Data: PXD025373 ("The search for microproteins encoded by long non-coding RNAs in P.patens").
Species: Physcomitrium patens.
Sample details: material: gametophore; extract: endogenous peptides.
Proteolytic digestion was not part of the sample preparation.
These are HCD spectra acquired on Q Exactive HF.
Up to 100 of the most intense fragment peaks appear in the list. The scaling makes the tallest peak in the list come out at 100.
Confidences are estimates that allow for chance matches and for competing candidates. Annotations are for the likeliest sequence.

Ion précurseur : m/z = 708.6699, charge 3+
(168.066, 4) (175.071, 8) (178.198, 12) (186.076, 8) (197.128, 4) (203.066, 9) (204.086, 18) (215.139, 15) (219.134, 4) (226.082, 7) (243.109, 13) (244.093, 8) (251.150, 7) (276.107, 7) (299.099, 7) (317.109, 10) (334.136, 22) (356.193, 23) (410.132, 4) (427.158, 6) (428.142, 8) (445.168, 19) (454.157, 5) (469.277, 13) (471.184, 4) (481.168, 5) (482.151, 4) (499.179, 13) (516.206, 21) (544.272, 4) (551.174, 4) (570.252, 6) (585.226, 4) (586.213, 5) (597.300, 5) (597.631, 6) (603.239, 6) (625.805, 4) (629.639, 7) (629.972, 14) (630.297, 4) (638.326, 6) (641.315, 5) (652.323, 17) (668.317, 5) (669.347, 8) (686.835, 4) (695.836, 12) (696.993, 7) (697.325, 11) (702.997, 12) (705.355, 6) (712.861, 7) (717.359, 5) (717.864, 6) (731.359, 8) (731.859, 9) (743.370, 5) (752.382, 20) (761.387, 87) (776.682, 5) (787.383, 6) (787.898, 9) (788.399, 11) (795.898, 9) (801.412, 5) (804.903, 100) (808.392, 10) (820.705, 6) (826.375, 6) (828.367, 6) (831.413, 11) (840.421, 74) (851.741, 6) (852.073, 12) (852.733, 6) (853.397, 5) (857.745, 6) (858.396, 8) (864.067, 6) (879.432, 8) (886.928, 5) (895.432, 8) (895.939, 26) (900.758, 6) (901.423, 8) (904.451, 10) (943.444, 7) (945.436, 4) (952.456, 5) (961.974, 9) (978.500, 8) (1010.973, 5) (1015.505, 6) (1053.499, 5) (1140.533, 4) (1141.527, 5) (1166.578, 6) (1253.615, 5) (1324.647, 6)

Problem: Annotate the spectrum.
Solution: 219.13 = y(2) +LS, 356.19 = y(3) +H, 469.28 = y(4) +I, 808.39 = y(7) +SHD, 879.43 = y(8) +A, 978.50 = y(9) +V, 669.35 = y(13)++, 712.86 = y(14)++ +S, 761.39 = y(15)++ +P, 804.90 = y(16)++ +S, 840.42 = y(17)++ +A, 904.45 = y(18)++ +Q, 641.32 = y(19)+++ +N, 203.07 = b(2) +DS, 317.11 = b(3) +N, 445.17 = b(4) +Q, 516.21 = b(5) +A, 603.24 = b(6) +S, 828.37 = b(17)++, 752.38 = y(15)-H2O++, 795.90 = y(16)-H2O++, 831.41 = y(17)-H2O++, 895.94 = y(18)-NH3++, 299.10 = b(3)-H2O, 427.16 = b(4)-H2O, 428.14 = b(4)-NH3, 499.18 = b(5)-NH3, 585.23 = b(6)-H2O, 586.21 = b(6)-NH3, 175.07 = a(2), 703.00 = parent-NH3+++, 243.11 = internal-NQ, 251.15 = internal-IH, 544.27 = internal-PSGSSK

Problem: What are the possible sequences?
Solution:
* DSNQASPSGSSKVASHDIHLS (confidence 0.99)